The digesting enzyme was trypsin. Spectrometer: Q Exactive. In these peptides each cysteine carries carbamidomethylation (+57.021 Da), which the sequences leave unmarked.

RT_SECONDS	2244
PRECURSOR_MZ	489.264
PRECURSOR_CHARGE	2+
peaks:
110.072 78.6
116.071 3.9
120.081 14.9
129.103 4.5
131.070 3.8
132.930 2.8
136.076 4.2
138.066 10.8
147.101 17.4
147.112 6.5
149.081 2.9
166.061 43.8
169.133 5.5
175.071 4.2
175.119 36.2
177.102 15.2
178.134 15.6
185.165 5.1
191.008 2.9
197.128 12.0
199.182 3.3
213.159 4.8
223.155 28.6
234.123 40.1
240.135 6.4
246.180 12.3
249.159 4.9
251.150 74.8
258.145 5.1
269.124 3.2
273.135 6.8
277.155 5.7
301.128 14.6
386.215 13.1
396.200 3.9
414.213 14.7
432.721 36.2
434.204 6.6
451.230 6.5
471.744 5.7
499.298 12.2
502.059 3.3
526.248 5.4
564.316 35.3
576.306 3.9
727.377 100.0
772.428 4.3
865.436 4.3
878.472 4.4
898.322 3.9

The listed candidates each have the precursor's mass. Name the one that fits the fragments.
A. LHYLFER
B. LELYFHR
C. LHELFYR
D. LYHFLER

A (LHYLFER).

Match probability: 95%
Matched peaks: imm(H) 110.072, imm(F) 120.081, imm(Y) 136.076, y1 175.119, a2 223.155, int YL-CO 249.159, b2 251.150, int HY-CO 273.135, int YL 277.155, int HY 301.128, a3 386.215, b3-H2O 396.200, b3 414.213, y6^2 432.721, y3-NH3 434.204, y3 451.230, y4 564.316, y5 727.377